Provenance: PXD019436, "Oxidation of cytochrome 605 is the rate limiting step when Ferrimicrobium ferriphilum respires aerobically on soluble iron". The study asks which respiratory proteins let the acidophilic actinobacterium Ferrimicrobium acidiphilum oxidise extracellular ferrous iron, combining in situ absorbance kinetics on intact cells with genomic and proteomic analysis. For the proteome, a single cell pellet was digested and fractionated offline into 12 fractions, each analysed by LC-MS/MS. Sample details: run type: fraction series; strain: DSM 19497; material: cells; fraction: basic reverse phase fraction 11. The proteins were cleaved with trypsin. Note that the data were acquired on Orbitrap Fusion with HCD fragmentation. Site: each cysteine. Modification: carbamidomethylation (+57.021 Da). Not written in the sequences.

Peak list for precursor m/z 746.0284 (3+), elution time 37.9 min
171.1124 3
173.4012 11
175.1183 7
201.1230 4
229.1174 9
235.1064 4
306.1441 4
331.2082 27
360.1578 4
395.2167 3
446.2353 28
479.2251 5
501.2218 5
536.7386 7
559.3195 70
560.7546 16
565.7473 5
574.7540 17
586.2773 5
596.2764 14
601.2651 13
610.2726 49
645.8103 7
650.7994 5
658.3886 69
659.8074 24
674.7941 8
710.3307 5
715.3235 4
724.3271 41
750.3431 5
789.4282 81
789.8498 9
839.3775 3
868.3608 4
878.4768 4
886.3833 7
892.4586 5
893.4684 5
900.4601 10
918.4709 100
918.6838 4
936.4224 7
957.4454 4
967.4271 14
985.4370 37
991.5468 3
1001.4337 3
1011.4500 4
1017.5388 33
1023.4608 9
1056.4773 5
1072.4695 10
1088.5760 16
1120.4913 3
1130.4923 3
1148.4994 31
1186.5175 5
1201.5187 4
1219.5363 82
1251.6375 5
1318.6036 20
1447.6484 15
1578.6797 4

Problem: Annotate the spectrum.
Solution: {"y1 +R": 175.1183, "y3 +GV": 331.2082, "y4 +D": 446.2353, "y5 +I": 559.3195, "y6 +V": 658.3886, "y7 +M": 789.4282, "y7²⁺": 395.2167, "y8 +E": 918.4709, "y9 +V": 1017.5388, "y10 +A": 1088.5760, "y11 +Y": 1251.6375, "b10": 985.4370, "b11 +Y": 1148.4994, "b11²⁺": 574.7540, "b12 +A": 1219.5363, "b12²⁺": 610.2726, "b13 +V": 1318.6036, "b13²⁺": 659.8074, "b14 +E": 1447.6484, "b14²⁺": 724.3271, "b15 +M": 1578.6797, "b15²⁺": 789.8498, "b16²⁺ +V": 839.3775, "y8-H2O": 900.4601, "b9-H2O": 868.3608, "b10-H2O": 967.4271, "b11-H2O": 1130.4923, "b11-H2O²⁺": 565.7473, "b12-H2O": 1201.5187, "b12-H2O²⁺": 601.2651, "b13-H2O²⁺": 650.7994, "b14-H2O²⁺": 715.3235, "a3": 306.1441, "a10": 957.4454, "internal-AV": 171.1124, "internal-VE-CO": 201.1230, "internal-VE": 229.1174, "internal-YA": 235.1064, "internal-VEM": 360.1578}

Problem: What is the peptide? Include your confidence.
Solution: FGEGPHSSSVYAVEMVIDGVR
Probability: 99%
Alternative assignments: -
Looks chimeric with: SAFYSWASNMEAK, charge 2, m/z 746.33; its peaks: y7 750.3431, y8 936.4224, y9 1023.4608, y10 1186.5175